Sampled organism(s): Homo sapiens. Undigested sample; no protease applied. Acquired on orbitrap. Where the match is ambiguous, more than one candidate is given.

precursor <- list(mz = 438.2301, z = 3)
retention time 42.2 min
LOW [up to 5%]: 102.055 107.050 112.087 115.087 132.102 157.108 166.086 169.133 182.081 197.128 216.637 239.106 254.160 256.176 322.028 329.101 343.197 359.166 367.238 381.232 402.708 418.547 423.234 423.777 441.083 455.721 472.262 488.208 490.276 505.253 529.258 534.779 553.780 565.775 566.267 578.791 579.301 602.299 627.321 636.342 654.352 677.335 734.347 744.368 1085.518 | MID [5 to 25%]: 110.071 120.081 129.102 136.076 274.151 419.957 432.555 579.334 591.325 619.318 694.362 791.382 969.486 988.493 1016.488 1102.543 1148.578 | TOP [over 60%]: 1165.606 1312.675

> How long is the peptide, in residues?
Peptide length = 10 residues.

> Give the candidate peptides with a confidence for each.
RVFSEDRTRF
Probability correct: 99%

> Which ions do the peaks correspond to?
immonium E (102.055), immonium R-NH3 (112.087), b2-NH3(2+) (120.081), y1 (166.086), b2 (256.176), b6-NH3(2+) (359.166), y3 (423.234), precursor-NH3(3+) (432.555), y7(2+) (455.721), b4-H2O (472.262), b4 (490.276), y8(2+) (529.258), y9(2+) (578.791), y4 (579.334), a5 (591.325), b5 (619.318), y5-NH3 (677.335), y5 (694.362), b6 (734.347), precursor (1312.675)

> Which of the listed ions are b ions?
b2, b4, b5 and b6.